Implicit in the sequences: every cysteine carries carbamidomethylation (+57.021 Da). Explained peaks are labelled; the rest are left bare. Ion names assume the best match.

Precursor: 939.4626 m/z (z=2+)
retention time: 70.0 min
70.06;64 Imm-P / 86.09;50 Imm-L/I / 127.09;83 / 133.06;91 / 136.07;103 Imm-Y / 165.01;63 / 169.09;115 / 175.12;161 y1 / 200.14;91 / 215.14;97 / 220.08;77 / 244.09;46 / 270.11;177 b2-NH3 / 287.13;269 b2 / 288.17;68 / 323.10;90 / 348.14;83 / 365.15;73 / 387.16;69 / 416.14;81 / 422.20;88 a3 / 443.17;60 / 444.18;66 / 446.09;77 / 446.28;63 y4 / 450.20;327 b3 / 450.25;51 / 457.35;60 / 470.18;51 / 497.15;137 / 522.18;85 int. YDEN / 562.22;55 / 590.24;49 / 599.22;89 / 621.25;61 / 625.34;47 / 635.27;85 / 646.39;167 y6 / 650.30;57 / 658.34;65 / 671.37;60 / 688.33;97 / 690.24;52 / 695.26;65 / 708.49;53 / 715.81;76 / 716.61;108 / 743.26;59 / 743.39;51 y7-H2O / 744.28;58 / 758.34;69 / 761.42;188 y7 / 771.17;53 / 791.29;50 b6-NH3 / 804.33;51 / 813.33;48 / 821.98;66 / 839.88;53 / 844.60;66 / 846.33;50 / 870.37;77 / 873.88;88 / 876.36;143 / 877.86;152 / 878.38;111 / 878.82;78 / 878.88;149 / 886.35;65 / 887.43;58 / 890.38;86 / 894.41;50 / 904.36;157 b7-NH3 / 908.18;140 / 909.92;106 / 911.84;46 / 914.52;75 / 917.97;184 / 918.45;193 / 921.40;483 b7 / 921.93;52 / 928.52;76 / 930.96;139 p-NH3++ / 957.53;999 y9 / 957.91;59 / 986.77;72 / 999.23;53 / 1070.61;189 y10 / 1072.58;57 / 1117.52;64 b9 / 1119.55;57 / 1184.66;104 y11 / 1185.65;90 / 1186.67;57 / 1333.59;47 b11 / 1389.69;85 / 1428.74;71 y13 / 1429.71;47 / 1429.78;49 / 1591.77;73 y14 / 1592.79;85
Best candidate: [+43.0058]-DKYDENLPVDTVSAIR 0.75; or DK[+43.0058]YDENLPVDTVSAIR 0.15
Positional isomers that this scan does not fully resolve.
Organism: Haloferax mediterranei; Neutral mass: 1876.911 Da

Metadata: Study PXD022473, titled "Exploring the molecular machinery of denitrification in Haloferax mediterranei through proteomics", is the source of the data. The biological material was derived from Haloferax mediterranei ATCC 33500. Sample details: strain: R-4 (ATCC 33500); material: membrane fraction (detergent micelles); genotype: wild type; treatment: anaerobic with 50 mM nitrate (denitrifying); time: 6 days anaerobic incubation; medium: 20% salt water with 0.5% yeast extract; extract: Triton X-100 solubilised membrane proteins; method: reversed-phase peptide LC, positive ESI QTOF, Auto MS/MS. Protein digestion was performed with trypsin. Acquired with CID fragmentation.